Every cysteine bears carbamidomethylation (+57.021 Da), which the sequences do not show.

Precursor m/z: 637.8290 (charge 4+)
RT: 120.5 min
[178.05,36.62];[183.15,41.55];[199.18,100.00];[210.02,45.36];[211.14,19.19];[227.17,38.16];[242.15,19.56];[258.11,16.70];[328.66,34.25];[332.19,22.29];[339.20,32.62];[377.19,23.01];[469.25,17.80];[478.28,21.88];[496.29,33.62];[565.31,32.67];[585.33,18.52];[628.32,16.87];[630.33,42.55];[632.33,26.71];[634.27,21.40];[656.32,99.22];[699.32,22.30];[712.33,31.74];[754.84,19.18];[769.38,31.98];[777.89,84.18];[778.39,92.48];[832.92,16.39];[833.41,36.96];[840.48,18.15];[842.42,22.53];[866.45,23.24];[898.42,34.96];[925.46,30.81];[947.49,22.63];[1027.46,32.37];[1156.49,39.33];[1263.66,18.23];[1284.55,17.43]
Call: ERPLCPLQPQNRDWKPLQCL, 90%
Modifications: only the fixed ones
Elemental formula: C111H178N34O31S2
Matched intensity: 43%
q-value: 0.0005
Measured neutral mass: 2547.287 Da
Peptide ends: one end was not made by the enzyme
Order not shown by the fragments: E1-L4, P9-K15, P16-L20
Explained peaks:
y5 630.33
y12^2 777.89
b4 496.29
b5 656.32
b5^2 328.66
b6^2 377.19
b7 866.45
y12-NH3^2 769.38
y13-H2O^2 832.92
y13-NH3^2 833.41
b4-H2O 478.28
a5 628.32
internal PLQ 339.20
y12^2 isotope 778.39

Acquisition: The study covers Homo sapiens and Mus musculus. Digested with trypsin. For these measurements the instrument was Q Exactive.